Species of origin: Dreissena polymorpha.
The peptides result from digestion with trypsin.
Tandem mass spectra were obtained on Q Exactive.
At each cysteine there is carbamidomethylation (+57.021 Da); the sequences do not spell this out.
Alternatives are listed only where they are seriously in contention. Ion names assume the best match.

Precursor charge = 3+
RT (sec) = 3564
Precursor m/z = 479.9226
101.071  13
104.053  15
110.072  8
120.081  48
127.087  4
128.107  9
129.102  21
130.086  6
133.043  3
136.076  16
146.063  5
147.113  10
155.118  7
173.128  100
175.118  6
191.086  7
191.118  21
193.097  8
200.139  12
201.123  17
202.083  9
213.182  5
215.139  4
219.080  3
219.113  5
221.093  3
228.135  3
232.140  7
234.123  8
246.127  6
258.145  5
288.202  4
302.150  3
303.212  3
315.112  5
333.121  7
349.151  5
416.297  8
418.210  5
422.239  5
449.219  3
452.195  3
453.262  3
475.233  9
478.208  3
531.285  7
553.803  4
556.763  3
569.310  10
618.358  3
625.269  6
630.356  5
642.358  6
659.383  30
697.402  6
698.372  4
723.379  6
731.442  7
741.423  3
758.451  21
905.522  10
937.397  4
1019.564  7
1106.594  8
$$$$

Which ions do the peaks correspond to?
y1 +K 147.113; y2 +R 303.212; y3 +L 416.297; y5 +NE 659.383; y6 +V 758.451; y7 +F 905.522; y7^2+ 453.262; y8 +N 1019.564; y9 +S 1106.594; y9^2+ 553.803; b2 +TV 201.123; y1-H2O 129.102; y1-NH3 130.086; y3-NH3^2+ 200.139; y5-NH3 642.358; y6-NH3 741.423; a2 173.128; int. MS-CO 191.086; int. SN 202.083; int. MS 219.080; int. MSN-H2O 315.112; int. MSN 333.121; int. SNF 349.151; int. NFVN 475.233; immonium M 104.053; immonium F 120.081

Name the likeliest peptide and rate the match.
TVMSNFVNELRK, 99%

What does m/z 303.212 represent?
Peak at m/z 303.212, assigned y2: the last 2 residues (RK), charge 1+.

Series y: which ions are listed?
y1, y2, y3, y5, y6, y7, y8 and y9.

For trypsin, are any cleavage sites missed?
The peptide has 1, after R11.